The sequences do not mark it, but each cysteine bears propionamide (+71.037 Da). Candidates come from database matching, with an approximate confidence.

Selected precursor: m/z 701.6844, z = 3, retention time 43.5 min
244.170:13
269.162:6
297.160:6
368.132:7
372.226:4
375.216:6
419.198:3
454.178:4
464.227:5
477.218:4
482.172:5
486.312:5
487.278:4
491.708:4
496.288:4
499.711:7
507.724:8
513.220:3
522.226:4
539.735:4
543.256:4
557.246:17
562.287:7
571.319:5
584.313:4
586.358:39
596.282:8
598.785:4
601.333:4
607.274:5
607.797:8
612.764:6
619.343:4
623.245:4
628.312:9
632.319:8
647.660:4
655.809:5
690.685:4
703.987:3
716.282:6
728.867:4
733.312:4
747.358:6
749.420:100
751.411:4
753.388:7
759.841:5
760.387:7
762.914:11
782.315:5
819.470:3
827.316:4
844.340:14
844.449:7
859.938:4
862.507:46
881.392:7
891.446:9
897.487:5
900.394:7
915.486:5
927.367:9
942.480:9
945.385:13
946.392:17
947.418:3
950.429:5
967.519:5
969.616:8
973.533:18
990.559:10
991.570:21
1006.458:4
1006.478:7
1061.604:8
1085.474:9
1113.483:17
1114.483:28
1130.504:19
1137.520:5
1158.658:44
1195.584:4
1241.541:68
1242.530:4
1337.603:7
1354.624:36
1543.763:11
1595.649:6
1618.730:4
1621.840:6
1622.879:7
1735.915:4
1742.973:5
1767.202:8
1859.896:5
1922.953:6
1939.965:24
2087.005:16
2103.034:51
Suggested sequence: YGM[Oxidation]NPHQTPAQLYTLQPK (confidence 0.99)
Modified residues: oxidation on M3
Molecular formula: C94H143N25O28S
Monoisotopic mass: 2102.0255 Da
Precursor error: +2.8 ppm
Cleavages seen: 15 of 17
Protein match: Bifunctional purine biosynthesis protein ATIC (ATIC, P31939)
Species: Homo sapiens
Order not shown by the fragments: G2-M3, P17-K18
Interpreted peaks: 749.420 y(6), 1241.541 b(11), 2103.034 prec, 862.507 y(7), 1158.658 y(10), 586.358 y(5), 1354.624 b(12), 1939.965 y(17), 973.533 y(8)-17, 1113.483 b(10), 557.246 b(10)(2+), 844.340 b(7), 945.385 b(8), 244.170 y(2), 762.914 y(13)(2+), 990.559 y(8), 927.367 b(8)-18, 1061.604 y(9), 632.319 PHQTPA internal, 368.132 b(3), 881.392 b(8)-64, 1337.603 b(12)-17, 375.216 y(6)(2+), 716.282 b(6), 612.764 b(11)-17(2+), 1922.953 y(17)-17, 482.172 b(4), 464.227 PHQT internal, 1859.896 b(16), 571.319 y(10)-17(2+), 1618.730 b(14), 1735.915 y(15), 454.178 a(4), 372.226 y(3), 827.316 b(7)-17, 859.938 y(15)-17(2+), 487.278 y(8)-17(2+), 513.220 b(9)-17(2+)

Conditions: The origin of the sample is Homo sapiens. Sample conditions: material: cerebral cortex; clinical group: chronic traumatic encephalopathy; extract: sarkosyl-insoluble fraction. Digest: trypsin. The instrument was timsTOF Pro.